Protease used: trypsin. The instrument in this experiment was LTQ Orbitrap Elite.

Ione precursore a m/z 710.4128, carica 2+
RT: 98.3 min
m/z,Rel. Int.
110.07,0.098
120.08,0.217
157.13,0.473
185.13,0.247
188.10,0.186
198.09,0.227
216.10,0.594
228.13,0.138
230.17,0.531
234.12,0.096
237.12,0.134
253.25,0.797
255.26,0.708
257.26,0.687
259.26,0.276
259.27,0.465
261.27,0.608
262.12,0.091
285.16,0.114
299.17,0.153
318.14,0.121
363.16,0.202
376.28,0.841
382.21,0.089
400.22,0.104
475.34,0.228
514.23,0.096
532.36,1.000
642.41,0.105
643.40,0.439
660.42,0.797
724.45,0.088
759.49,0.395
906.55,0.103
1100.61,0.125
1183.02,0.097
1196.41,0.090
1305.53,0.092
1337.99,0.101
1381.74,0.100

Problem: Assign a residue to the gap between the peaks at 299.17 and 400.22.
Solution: The distance between the peaks is 101.05, which fits the residue mass of threonine (T), 101.05.

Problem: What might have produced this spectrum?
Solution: ALNTNFVQGVK(+229.16), 99%

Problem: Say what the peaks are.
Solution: 120.08 [Imm-F], 157.13 [a2], 185.13 [b2], 188.10 [int. NT-CO], 198.09 [int. NT-H2O], 216.10 [int. NT], 228.13 [int. LN], 230.17 [cleaved tag], 234.12 [int. NF-CO], 262.12 [int. NF], 285.16 [int. VQG], 299.17 [b3], 363.16 [int. TNF], 376.28 [y1], 382.21 [b4-H2O], 400.22 [b4], 475.34 [y2], 532.36 [y3], 642.41 [y4-H2O], 643.40 [y4-NH3], 660.42 [y4], 759.49 [y5], 906.55 [y6]

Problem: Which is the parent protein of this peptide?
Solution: Thiaminase-2/PQQC domain-containing protein (MGAL_10B065752, A0A8B6EB99), residues 47 to 57 (not unique: other genes encoding it, 2).